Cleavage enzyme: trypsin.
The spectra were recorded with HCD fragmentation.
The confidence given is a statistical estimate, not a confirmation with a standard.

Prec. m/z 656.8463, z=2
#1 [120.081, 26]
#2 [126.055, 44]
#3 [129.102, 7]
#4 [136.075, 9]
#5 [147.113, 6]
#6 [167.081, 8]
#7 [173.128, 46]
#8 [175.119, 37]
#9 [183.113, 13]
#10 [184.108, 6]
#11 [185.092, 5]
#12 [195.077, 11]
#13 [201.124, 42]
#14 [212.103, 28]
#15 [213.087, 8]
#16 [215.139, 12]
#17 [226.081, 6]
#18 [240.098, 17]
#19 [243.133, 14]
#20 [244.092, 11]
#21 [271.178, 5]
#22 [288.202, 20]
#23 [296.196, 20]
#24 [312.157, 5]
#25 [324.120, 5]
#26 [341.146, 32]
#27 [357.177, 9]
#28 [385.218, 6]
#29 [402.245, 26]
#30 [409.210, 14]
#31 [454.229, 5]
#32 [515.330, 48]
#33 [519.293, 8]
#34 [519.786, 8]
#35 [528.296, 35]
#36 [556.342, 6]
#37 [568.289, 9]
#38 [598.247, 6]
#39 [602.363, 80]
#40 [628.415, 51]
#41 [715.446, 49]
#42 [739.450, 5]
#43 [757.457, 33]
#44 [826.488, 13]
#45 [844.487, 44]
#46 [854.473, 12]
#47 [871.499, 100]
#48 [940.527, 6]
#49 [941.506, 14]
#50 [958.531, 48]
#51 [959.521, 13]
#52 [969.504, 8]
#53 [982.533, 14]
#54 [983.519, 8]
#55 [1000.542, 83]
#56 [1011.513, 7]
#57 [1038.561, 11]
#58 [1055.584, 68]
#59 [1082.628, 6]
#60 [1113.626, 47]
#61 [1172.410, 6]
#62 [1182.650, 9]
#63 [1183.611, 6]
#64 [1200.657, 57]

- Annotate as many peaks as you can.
  175.119 -> y1+ | 288.202 -> y2+ | 515.330 -> y4+ | 602.363 -> y5+ | 715.446 -> y6+ | 844.487 -> y7+ | 958.531 -> y8+ | 1055.584 -> y9+ | 528.296 -> y9++ | 598.247 -> b5+ | 271.178 -> y2-NH3+ | 940.527 -> y8-H2O+ | 941.506 -> y8-NH3+ | 1038.561 -> y9-NH3+ | 519.293 -> y9-H2O++ | 519.786 -> y9-NH3++ | 240.098 -> b2-H2O+ | 341.146 -> internal PNE | 357.177 -> internal NEI | 454.229 -> internal PNEI

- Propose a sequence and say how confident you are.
  [Acetyl]-TNPNEISNIIR
Certainty: 98%